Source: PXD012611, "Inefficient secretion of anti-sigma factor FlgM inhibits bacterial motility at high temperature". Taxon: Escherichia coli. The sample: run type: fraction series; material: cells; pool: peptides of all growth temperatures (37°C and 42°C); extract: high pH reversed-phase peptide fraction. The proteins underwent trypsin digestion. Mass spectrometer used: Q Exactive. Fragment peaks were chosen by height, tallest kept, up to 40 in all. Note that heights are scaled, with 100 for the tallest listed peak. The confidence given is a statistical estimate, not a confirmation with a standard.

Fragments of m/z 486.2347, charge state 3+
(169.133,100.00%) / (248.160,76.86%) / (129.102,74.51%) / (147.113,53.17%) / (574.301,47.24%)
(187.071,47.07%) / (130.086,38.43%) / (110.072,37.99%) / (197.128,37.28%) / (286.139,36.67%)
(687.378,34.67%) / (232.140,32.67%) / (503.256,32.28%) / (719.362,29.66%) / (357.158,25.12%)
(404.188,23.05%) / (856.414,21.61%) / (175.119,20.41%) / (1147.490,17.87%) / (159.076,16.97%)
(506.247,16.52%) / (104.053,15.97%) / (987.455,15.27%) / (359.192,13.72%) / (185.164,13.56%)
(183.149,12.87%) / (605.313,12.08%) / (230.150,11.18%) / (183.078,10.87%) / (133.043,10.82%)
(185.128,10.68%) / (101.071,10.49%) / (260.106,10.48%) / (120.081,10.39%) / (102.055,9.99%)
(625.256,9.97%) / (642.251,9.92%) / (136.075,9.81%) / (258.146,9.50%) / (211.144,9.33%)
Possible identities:
* IPVC[+57.0215]MHNVEETK	0.99
Calculated monoisotopic mass: 1455.6850 Da
Error: -1.9 ppm
Share of listed intensity explained: 49%
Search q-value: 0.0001
Protein's organism: Escherichia coli
Neutral mass: 1455.682 Da
Stretches of unproven order: I1-P2
Matched peaks: 102.06: E immonium, 104.05: M immonium, 110.07: H immonium, 129.10: y1-H2O, 130.09: y1-NH3, 133.04: C(cam) immonium, 147.11: y1, 183.15: a2, 211.14: b2, 230.15: y2-H2O, 248.16: y2, 357.16: int(PVC[+57.0215]), 359.19: y3-H2O, 506.25: y4, 605.31: y5, 625.26: int(PVC[+57.0215]MH), 719.36: y6, 856.41: y7, 987.46: y8, 1147.49: y9